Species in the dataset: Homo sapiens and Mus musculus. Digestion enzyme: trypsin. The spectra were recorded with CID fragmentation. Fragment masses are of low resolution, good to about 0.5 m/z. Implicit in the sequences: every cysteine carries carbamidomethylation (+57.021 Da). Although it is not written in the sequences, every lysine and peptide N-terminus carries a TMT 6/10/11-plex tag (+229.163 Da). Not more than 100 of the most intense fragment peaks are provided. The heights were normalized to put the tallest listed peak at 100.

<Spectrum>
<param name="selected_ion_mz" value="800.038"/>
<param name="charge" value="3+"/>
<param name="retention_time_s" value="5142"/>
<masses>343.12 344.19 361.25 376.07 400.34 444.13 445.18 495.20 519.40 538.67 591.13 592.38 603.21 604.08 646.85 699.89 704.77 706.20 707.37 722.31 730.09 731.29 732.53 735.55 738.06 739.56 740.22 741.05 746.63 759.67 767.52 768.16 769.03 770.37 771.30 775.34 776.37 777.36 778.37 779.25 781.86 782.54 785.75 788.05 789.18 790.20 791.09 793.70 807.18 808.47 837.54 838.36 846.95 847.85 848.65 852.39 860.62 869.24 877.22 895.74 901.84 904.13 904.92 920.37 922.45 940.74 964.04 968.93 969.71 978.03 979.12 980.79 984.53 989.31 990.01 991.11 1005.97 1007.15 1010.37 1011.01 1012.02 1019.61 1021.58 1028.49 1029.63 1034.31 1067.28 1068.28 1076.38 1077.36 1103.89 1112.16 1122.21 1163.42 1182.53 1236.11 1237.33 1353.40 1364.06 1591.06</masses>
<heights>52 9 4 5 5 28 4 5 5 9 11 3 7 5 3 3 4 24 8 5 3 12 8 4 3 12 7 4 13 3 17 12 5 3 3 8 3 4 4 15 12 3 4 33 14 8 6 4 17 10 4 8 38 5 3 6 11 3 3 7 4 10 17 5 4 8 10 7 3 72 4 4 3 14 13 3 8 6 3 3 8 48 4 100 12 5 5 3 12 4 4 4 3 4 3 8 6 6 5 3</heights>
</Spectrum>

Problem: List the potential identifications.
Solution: {"MNQQEESCQNLTDFTPAR": "99%"}

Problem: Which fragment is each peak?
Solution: 343.12: y_3, 444.13: y_4, 445.18: y_4 13C, 538.67: b_7^2+, 591.13: y_5, 603.21: b_3, 706.20: y_6, 707.37: y_6 13C, 731.29: b_4, 739.56: b_10^2+, 807.18: y_7, 846.95: b_12^2+, 904.13: b_13^2+, 920.37: y_8, 978.03: b_14^2+, 989.31: b_6, 1019.61: y_17^2+, 1028.49: b_15^2+, 1076.38: b_7, 1077.36: b_7 13C

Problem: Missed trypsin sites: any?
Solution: None.

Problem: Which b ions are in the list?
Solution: b3, b4, b6, b7, b10, b12, b13, b14 and b15.

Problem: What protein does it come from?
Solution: Adherens junction-associated protein 1 (Ajap1, A2ALI5, Mus musculus), residues 324 to 341.

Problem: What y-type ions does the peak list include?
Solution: y3, y4, y5, y6, y7, y8 and y17.